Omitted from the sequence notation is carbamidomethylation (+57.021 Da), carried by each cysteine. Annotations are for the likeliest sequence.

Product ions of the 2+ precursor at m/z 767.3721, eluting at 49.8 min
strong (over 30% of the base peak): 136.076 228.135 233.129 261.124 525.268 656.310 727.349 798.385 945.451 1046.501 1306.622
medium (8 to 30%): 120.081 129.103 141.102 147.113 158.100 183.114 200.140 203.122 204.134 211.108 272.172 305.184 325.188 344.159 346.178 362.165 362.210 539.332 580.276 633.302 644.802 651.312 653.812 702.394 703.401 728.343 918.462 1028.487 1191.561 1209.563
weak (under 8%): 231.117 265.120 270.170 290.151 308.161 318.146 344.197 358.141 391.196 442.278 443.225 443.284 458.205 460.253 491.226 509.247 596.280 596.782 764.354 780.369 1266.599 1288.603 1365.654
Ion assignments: 147.113 y1; 204.134 y2; 305.184 y3; 525.268 y5; 656.310 y6; 727.349 y7; 798.385 y8; 945.451 y9; 1046.501 y10; 1209.563 y11; 1306.622 y12; 653.812 y12(2+); 228.135 b2; 325.188 b3; 129.103 y1-H2O; 344.197 y4-H2O; 780.369 y8-H2O; 1028.487 y10-H2O; 1191.561 y11-H2O; 596.280 y11-H2O(2+); 1288.603 y12-H2O; 644.802 y12-H2O(2+); 211.108 b2-NH3; 308.161 b3-NH3; 200.140 a2; 233.129 internal-PY-CO; 261.124 internal-PY; 265.120 internal-YT; 290.151 internal-FAA; 391.196 internal-TFAA; 580.276 internal-PYTFA; 651.312 internal-PYTFAA; 120.081 immonium F; 136.076 immonium Y; 596.782 y11-H2O(2+) isotope
Top candidate: INPYTFAAMYGTGK (prob. 0.99)
Calculated monoisotopic mass: 1532.7334 Da
Precursor mass error: -2.4 ppm
Bonds covered: 11 of 13
Protein: Translocase of outer membrane 40 kDa subunit (FUG_LOCUS421448, A0A2H3HET7)
Location: 92-105
Organism: Gibberella zeae
Measured neutral mass: 1532.730 Da

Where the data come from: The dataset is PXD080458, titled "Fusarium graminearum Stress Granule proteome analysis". Sample: Fusarium graminearum. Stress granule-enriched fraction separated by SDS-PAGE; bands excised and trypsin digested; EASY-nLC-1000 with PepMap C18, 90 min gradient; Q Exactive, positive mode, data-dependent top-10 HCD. The sample: extract: stress granule-enriched fraction. Enzyme used for proteolysis: trypsin. Which instrument? Q Exactive.